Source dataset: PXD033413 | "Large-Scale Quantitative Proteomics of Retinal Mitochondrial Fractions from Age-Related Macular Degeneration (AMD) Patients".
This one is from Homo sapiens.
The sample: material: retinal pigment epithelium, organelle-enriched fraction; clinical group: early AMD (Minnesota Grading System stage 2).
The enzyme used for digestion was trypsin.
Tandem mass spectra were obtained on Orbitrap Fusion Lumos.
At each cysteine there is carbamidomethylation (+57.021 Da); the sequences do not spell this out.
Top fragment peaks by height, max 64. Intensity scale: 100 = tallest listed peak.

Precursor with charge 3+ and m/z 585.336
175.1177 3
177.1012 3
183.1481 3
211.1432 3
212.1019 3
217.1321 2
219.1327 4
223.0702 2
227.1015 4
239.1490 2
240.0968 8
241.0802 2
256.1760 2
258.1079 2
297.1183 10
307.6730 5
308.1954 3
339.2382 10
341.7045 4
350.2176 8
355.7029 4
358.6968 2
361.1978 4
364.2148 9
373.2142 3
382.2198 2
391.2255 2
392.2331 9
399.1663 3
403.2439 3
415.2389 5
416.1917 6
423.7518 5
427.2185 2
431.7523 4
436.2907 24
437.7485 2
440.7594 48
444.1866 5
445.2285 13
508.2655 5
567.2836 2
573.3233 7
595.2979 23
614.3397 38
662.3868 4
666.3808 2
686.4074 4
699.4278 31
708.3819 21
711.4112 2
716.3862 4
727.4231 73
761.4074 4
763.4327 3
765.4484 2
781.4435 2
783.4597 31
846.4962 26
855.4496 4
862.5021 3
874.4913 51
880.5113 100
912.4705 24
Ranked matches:
1) VRFPNLFPPLKPETV: 99%
Chemical formula: C85H132N20O20
Theoretical neutral mass: 1752.9927 Da
Intensity explained: 75%
Bond coverage: 10 of 14
Protein match: Short-chain dehydrogenase/reductase 3 (DHRS3, O75911)
Taxon: Homo sapiens
Neutral mass: 1752.986 Da
Specificity: one end was not made by the enzyme
Assignments:
| m/z | ion |
|---|---|
| 183.1481 | internal PL-CO |
| 211.1432 | internal PL |
| 212.1019 | internal PN |
| 219.1327 | y2 |
| 227.1015 | internal PE |
| 239.1490 | b2-NH3 |
| 256.1760 | b2 |
| 307.6730 | b5 2+ |
| 308.1954 | internal PPL |
| 339.2382 | internal PLK |
| 355.7029 | b6-NH3 2+ |
| 364.2148 | b6 2+ |
| 392.2331 | y7 2+ |
| 403.2439 | b3 |
| 427.2185 | y4-H2O |
| 431.7523 | y8-H2O 2+ |
| 436.2907 | internal PPLK |
| 437.7485 | b7 2+ |
| 440.7594 | y8 2+ |
| 445.2285 | y4 |
| 573.3233 | y5 |
| 614.3397 | b5 |
| 662.3868 | internal PPLKPE |
| 666.3808 | internal PLKPET |
| 686.4074 | y6 |
| 699.4278 | a6 |
| 727.4231 | b6 |
| 765.4484 | y7-H2O |
| 783.4597 | y7 |
| 846.4962 | a7 |
| 862.5021 | y8-H2O |
| 874.4913 | b7 |
| 880.5113 | y8 |